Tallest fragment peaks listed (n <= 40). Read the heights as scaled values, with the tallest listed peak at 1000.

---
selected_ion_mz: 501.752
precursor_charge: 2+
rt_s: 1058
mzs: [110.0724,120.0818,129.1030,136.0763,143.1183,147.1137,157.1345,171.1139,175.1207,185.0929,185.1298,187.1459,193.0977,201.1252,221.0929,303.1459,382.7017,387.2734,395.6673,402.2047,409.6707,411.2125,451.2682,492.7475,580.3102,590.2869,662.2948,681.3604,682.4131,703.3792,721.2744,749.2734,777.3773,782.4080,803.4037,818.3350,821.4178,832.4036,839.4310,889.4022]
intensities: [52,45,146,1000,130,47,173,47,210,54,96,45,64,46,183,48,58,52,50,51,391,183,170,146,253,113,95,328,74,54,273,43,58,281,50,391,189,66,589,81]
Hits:
1. YGTTEYIR (prob. 99%)
Molecular formula: C45H67N11O15
Matched intensity: 57%
Backbone bonds with an ion: 6 of 7
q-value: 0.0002
Fragment ions: imm. Y = 136.08 | y(1) = 175.12 | a(2) = 193.10 | b(2) = 221.09 | y(6)-H2O²⁺ = 382.70 | y(7)-H2O²⁺ = 411.21 | y(3) = 451.27 | prec-H2O²⁺ = 492.75 | y(4) = 580.31 | y(5) = 681.36 | y(6) = 782.41 | y(7)-H2O = 821.42 | y(7) = 839.43

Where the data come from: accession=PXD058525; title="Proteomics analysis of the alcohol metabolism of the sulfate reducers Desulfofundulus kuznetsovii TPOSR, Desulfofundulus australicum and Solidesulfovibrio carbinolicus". Recorded for this sample: material: cells; genotype: wild type; treatment: electron donor: methanol; dose: 20 mM; medium: sulfate basal medium with cobalt and vitamin B12; time: mid-exponential phase. Protein digestion was performed with trypsin. Instrument and fragmentation method: Orbitrap Exploris 480, HCD.